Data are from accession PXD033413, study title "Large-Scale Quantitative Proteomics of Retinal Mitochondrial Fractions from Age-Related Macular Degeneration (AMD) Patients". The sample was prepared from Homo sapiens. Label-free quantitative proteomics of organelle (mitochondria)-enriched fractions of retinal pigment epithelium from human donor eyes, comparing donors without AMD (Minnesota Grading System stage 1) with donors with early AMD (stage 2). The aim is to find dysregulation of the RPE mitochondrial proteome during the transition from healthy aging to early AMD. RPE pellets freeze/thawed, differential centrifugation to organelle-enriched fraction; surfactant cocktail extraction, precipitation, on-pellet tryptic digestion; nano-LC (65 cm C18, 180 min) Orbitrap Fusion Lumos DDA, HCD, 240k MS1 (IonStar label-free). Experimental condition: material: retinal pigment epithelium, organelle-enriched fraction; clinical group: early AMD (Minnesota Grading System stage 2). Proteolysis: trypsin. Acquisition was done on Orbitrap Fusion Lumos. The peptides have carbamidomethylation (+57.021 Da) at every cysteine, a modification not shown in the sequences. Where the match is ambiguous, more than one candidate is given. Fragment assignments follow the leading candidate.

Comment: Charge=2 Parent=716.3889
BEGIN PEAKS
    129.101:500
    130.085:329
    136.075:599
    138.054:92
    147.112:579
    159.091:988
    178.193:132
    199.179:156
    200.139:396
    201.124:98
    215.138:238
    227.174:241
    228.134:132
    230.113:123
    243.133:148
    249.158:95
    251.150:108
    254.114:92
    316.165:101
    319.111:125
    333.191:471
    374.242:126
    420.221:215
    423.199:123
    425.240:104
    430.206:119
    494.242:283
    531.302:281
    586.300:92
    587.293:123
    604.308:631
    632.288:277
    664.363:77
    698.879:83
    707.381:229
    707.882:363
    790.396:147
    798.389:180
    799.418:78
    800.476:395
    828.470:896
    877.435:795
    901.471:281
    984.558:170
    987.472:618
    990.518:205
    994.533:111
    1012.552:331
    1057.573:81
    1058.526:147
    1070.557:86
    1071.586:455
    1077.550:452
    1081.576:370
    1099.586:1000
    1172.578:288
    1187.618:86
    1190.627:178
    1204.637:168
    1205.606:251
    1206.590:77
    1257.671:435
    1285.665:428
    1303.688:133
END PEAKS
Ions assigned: 147.112 = y1+ | 333.191 = y2+ | 420.221 = y3+ | 604.308 = y5+ | 901.471 = y8+ | 1057.573 = y9+ | 1204.637 = y10+ | 228.134 = b2+ | 531.302 = b4+ | 828.470 = b7+ | 1012.552 = b9+ | 1099.586 = b10+ | 1285.665 = b11+ | 129.101 = y1-H2O+ | 130.085 = y1-NH3+ | 316.165 = y2-NH3+ | 586.300 = y5-H2O+ | 1187.618 = y10-NH3+ | 994.533 = b9-H2O+ | 1081.576 = b10-H2O+ | 200.139 = a2+ | 800.476 = a7+ | 984.558 = a9+ | 1071.586 = a10+ | 1257.671 = a11+ | 707.381 = p-H2O++ | 707.882 = p-NH3++ | 201.124 = int. SL | 159.091 = imm W
Putative peptide: NLFRPSLPSSWK 0.99
Mods: none
Formula: C67H102N18O17
Calculated mass: 1430.7670 Da
Backbone bonds with an ion: 7 of 11
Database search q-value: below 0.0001
Taxon: Homo sapiens
Measured neutral mass: 1430.763 Da
Residues the ladder does not order: N1-L2, P5-L7, P8-S9